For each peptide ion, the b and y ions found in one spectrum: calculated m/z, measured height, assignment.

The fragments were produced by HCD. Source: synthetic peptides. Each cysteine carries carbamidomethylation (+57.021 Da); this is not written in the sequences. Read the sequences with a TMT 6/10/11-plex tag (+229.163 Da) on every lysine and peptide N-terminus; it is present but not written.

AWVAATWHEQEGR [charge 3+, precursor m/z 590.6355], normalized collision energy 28
175.119 (9%) (y1)
232.140 (39%) (y2)
301.207 (9%) (b1)
361.183 (9%) (y3)
378.175 (100%) (y6 2+)
471.215 (35%) (y7 2+)
487.287 (13%) (b2)
489.242 (35%) (y4)
521.739 (22%) (y8 2+)
557.257 (9%) (y9 2+)
576.811 (30%) (b8 2+)
586.355 (35%) (b3)
592.776 (9%) (y10 2+)
618.284 (87%) (y5)
641.333 (22%) (b9 2+)
657.392 (35%) (b4)
705.362 (9%) (b10 2+)
728.429 (35%) (b5)
755.343 (70%) (y6)
769.883 (22%) (b11 2+)
829.477 (43%) (b6)
941.422 (17%) (y7)
1015.556 (9%) (b7)
1042.470 (9%) (y8)
1113.507 (4%) (y9)

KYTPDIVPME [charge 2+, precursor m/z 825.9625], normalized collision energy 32
148.060 (2%) (y1)
279.101 (15%) (y2)
376.154 (44%) (y3)
475.222 (2%) (y4)
532.313 (100%) (b5 2+)
587.428 (7%) (b1)
588.855 (44%) (b6 2+)
638.389 (34%) (b7 2+)
686.916 (2%) (b8 2+)
750.491 (4%) (b2)
752.436 (1%) (b9 2+)
851.539 (8%) (b3)
1063.619 (19%) (b5)
1176.703 (15%) (b6)
1275.771 (18%) (b7)

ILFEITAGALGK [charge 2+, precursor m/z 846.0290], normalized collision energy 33
343.254 (10%) (b1)
376.276 (2%) (y1)
433.297 (6%) (y2)
456.338 (8%) (b2)
546.381 (3%) (y3)
603.407 (4%) (b3)
617.418 (2%) (y4)
674.440 (6%) (y5)
732.449 (9%) (b4)
745.477 (5%) (y6)
845.533 (14%) (b5)
846.525 (100%) (y7)
946.581 (3%) (b6)
959.609 (4%) (y8)
1017.618 (2%) (b7)
1074.640 (2%) (b8)
1088.651 (3%) (y9)
1145.677 (2%) (b9)
1235.720 (4%) (y10)
1258.761 (1%) (b10)
1348.804 (4%) (y11)

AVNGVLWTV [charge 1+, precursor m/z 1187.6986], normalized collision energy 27
301.207 (9%) (b1)
400.276 (18%) (b2)
405.213 (2%) (y3)
514.319 (16%) (b3)
571.340 (15%) (b4)
670.409 (80%) (b5)
783.493 (100%) (b6)
969.572 (64%) (b7)
1070.620 (34%) (b8)

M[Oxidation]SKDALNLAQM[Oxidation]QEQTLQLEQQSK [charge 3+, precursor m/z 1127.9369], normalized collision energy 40
376.276 (59%) (y1)
377.206 (5%) (b1)
463.308 (100%) (y2)
464.238 (3%) (b2)
468.765 (26%) (b4 2+)
504.283 (5%) (b5 2+)
560.825 (8%) (b6 2+)
591.366 (64%) (y3)
617.847 (59%) (b7 2+)
674.389 (37%) (b8 2+)
709.908 (36%) (b9 2+)
716.404 (5%) (y10 2+)
719.425 (79%) (y4)
773.937 (29%) (b10 2+)
821.496 (3%) (b3)
848.468 (85%) (y5)
911.484 (5%) (b12 2+)
936.522 (18%) (b4)
961.552 (71%) (y6)
1007.560 (8%) (b5)
1089.610 (52%) (y7)
1120.644 (8%) (b6)
1202.694 (37%) (y8)
1234.687 (16%) (b7)
1303.742 (26%) (y9)
1347.771 (11%) (b8)
1418.808 (8%) (b9)
1431.800 (12%) (y10)
1560.843 (7%) (y11)

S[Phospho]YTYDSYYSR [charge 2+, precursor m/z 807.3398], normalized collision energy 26
175.119 (25%) (y1)
262.151 (5%) (y2)
397.169 (22%) (b1)
425.214 (7%) (y3)
588.278 (5%) (y4)
675.310 (100%) (y5)
790.337 (13%) (y6)
939.370 (24%) (b5)
953.400 (9%) (y7)
1054.448 (12%) (y8)
1217.511 (26%) (y9)

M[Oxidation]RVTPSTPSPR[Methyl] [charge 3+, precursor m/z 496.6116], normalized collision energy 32
189.135 (34%) (y1)
235.640 (20%) (y4 2+)
267.157 (15%) (b2 2+)
286.187 (9%) (y2)
316.691 (4%) (b3 2+)
367.215 (12%) (b4 2+)
373.219 (4%) (y3)
377.206 (4%) (b1)
378.206 (25%) (y7 2+)
459.257 (11%) (b6 2+)
470.272 (100%) (y4)
478.264 (23%) (y9 2+)
509.781 (19%) (b7 2+)
556.315 (24%) (y10 2+)
571.320 (17%) (y5)
601.824 (29%) (b9 2+)
658.352 (16%) (y6)
755.405 (42%) (y7)
856.452 (8%) (y8)
955.521 (6%) (y9)

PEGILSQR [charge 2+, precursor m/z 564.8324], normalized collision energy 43
175.119 (100%) (y1)
303.178 (13%) (y2)
390.210 (12%) (y3)
456.266 (27%) (b2)
503.294 (13%) (y4)
513.287 (74%) (b3)
616.378 (4%) (y5)
626.371 (78%) (b4)
673.399 (43%) (y6)
739.455 (27%) (b5)
802.442 (9%) (y7)
826.487 (10%) (b6)

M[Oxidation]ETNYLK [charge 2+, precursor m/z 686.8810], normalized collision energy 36
376.276 (100%) (y1)
377.206 (15%) (b1)
489.360 (41%) (y2)
506.248 (7%) (b2)
607.296 (4%) (b3)
652.423 (29%) (y3)
721.339 (10%) (b4)
766.466 (41%) (y4)
867.514 (36%) (y5)
884.402 (8%) (b5)
996.556 (39%) (y6)

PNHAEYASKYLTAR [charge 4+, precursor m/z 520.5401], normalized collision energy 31
175.119 (11%) (y1)
289.666 (67%) (b3 2+)
325.185 (33%) (b4 2+)
389.706 (41%) (b5 2+)
441.266 (33%) (b2)
471.238 (11%) (b6 2+)
486.270 (7%) (b9 3+)
534.324 (22%) (y7 2+)
540.624 (7%) (b10 3+)
546.965 (4%) (y12 3+)
569.843 (37%) (y8 2+)
578.325 (22%) (b3)
623.351 (7%) (y5)
651.374 (67%) (y9 2+)
715.896 (100%) (y10 2+)
751.414 (44%) (y11 2+)

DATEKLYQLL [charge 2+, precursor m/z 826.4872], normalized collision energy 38
132.102 (2%) (y1)
245.186 (2%) (y2)
345.197 (23%) (b1)
373.245 (1%) (y3)
416.234 (9%) (b2)
502.295 (27%) (b5 2+)
517.282 (6%) (b3)
558.837 (41%) (b6 2+)
618.874 (2%) (y8 2+)
640.369 (55%) (b7 2+)
646.325 (12%) (b4)
649.392 (6%) (y5)
704.398 (100%) (b8 2+)
760.940 (27%) (b9 2+)
1003.582 (4%) (b5)
1006.650 (3%) (y6)
1116.667 (4%) (b6)
1135.692 (2%) (y7)
1236.740 (2%) (y8)
1279.730 (2%) (b7)
1307.777 (4%) (y9)

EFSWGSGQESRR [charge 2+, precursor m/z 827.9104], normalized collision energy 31
175.119 (100%) (y1)
331.220 (6%) (y2)
359.213 (17%) (b1)
418.252 (14%) (y3)
506.281 (8%) (b2)
593.313 (10%) (b3)
648.808 (30%) (y11 2+)
732.375 (3%) (y6)
740.855 (27%) (b11 2+)
779.393 (7%) (b4)
836.414 (5%) (b5)
876.428 (7%) (y8)
923.446 (5%) (b6)
1062.508 (5%) (y9)
1108.526 (3%) (b8)
1149.540 (5%) (y10)
1237.569 (15%) (b9)
1296.608 (6%) (y11)
1324.601 (4%) (b10)
1480.702 (46%) (b11)

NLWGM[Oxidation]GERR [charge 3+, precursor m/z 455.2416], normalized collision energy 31
166.114 (100%) (y2 2+)
175.119 (31%) (y1)
230.635 (2%) (y3 2+)
259.146 (15%) (y4 2+)
331.220 (5%) (y2)
332.663 (2%) (y5 2+)
344.213 (24%) (b1)
361.174 (3%) (y6 2+)
454.214 (2%) (y7 2+)
457.297 (67%) (b2)
460.263 (1%) (y3)
510.756 (2%) (y8 2+)
517.284 (7%) (y4)
595.303 (9%) (b8 2+)
643.377 (13%) (b3)
700.398 (28%) (b4)
721.341 (2%) (y6)
847.433 (1%) (b5)
1033.497 (11%) (b7)

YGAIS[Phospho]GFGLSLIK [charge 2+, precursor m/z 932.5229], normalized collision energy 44
376.276 (100%) (y1)
393.234 (37%) (b1)
450.255 (66%) (b2)
489.360 (27%) (y2)
521.292 (74%) (b3)
602.444 (9%) (y3)
634.376 (17%) (b4)
689.476 (18%) (y4)
859.581 (10%) (y6)